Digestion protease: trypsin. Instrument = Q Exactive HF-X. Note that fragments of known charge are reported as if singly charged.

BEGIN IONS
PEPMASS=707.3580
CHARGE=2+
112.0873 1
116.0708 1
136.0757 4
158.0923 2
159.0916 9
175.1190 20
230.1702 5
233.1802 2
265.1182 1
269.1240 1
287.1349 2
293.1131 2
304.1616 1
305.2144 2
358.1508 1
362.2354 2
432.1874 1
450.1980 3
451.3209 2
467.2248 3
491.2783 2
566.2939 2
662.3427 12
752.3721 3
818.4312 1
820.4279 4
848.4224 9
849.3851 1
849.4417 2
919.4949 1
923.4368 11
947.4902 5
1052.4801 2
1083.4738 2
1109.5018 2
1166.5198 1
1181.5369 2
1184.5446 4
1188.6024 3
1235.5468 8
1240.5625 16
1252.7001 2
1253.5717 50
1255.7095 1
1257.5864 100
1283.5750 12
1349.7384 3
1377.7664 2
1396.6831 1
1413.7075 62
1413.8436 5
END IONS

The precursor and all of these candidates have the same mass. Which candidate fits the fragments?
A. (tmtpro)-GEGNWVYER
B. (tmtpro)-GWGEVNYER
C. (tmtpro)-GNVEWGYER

Answer A: (tmtpro)-GEGNWVYER. A count of matched b and y ions gives 12 for A, 6 for B and 6 for C.

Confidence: 99%
Matched peaks: imm. R-17 (112.0873), imm. Y (136.0757), y1-17 (158.0923), imm. W (159.0916), y1 (175.1190), y2-17 (287.1349), y2 (304.1616), cleaved tag (305.2144), GNW internal (358.1508), b1 (362.2354), y3-17 (450.1980), y3 (467.2248), b2 (491.2783), y4 (566.2939), b4 (662.3427), y5 (752.3721), a5 (820.4279), b5 (848.4224), y6-17 (849.3851), a6 (919.4949), y7 (923.4368), b6 (947.4902), y8 (1052.4801), precursor (1413.7075)